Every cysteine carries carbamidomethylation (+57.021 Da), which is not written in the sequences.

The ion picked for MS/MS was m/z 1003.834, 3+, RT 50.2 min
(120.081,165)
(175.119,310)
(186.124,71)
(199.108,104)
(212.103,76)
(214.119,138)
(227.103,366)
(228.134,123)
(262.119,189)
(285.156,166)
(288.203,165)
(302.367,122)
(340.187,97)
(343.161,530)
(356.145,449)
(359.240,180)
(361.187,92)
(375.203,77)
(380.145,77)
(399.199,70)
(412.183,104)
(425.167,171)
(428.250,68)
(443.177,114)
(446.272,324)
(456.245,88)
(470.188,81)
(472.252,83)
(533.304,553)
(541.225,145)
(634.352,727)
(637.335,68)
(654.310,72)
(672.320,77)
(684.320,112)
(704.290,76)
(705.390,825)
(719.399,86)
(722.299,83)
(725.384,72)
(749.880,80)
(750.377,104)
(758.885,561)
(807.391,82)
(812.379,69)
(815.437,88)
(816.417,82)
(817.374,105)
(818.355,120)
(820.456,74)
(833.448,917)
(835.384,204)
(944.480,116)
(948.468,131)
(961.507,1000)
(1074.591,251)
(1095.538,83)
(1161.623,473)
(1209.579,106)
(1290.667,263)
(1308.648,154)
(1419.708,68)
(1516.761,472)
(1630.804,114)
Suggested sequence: INDLSEYLFNVANPEESLQQATSSALR
ID confidence: firm
PTMs: none; Calculated monoisotopic mass: 3008.4727 Da; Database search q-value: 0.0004; Protein: Protein HflK (hflK, A0A378K252); Residues the ladder does not order: I1-N2, S5-E6
Peak assignments:
ion	m/z
immonium F	120.081
y1	175.119
internal NV-CO	186.124
internal PE-CO	199.108
internal NP	212.103
internal NV	214.119
internal PE	227.103
b2	228.134
internal FN	262.119
internal NVA	285.156
y2	288.203
b3	343.161
internal PEE	356.145
y3	359.240
internal FNV	361.187
internal LFN	375.203
internal SEY	380.145
internal NVAN	399.199
internal ANPE	412.183
a4	428.250
internal PEES	443.177
y4	446.272
b4	456.245
internal NPEE	470.188
y9-H2O(2+)	472.252
y5	533.304
y6	634.352
b6-H2O	654.310
b6	672.320
internal PEESLQ	684.320
y7	705.390
y14-H2O(2+)	749.880
y14-NH3(2+)	750.377
y14(2+)	758.885
y15-NH3(2+)	807.391
y8-H2O	815.437
y8-NH3	816.417
b7-H2O	817.374
b7-NH3	818.355
y8	833.448
b7	835.384
y9-NH3	944.480
b8	948.468
y9	961.507
y10	1074.591
b9	1095.538
y11	1161.623
b10	1209.579
y12	1290.667
b11	1308.648
y13	1419.708
y14	1516.761
y15	1630.804

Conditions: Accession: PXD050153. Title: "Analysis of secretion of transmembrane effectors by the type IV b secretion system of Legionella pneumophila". Source organism: Legionella pneumophila. The proteins underwent trypsin digestion. The spectra come from Q Exactive, and fragmentation was by HCD.